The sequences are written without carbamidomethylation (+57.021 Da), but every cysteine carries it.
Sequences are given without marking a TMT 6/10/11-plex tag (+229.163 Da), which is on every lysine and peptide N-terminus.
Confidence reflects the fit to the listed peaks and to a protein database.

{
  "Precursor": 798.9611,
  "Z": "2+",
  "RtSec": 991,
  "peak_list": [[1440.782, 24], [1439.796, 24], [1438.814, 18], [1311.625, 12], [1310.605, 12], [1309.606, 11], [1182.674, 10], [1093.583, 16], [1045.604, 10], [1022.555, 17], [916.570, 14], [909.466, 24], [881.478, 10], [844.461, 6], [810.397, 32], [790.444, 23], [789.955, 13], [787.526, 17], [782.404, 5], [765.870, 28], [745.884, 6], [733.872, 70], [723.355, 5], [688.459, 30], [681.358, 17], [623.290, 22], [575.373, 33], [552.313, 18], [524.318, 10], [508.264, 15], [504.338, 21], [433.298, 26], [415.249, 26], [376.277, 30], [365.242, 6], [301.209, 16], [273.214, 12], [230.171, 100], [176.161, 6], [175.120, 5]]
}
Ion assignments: 376.277: y1; 433.298: y2; 504.338: y3; 575.373: y4; 688.459: y5; 787.526: y6; 916.570: y7; 1045.604: y8; 1182.674: y9; 301.209: b1; 415.249: b2; 552.313: b3; 681.358: b4; 810.397: b5; 909.466: b6; 1022.555: b7; 1093.583: b8; 273.214: a1; 524.318: a3; 782.404: a5; 789.955: p-H2O^2; 790.444: p-NH3^2; 230.171: tag ion
Peptide call: ANHEEVLAAGK
P(correct): 0.99
Calculated mass: 1595.9037 Da
Mass error: +2.5 ppm
Backbone bonds with an ion: 10 of 10

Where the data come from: Source species: Homo sapiens. Experimental condition: run type: fraction series; material: synovial tissue; mixed groups: rheumatoid arthritis pools and osteoarthritis pools; extract: high pH reversed-phase peptide fraction. Peptides were generated by digestion with trypsin. Note that the data were acquired on Q Exactive with HCD fragmentation.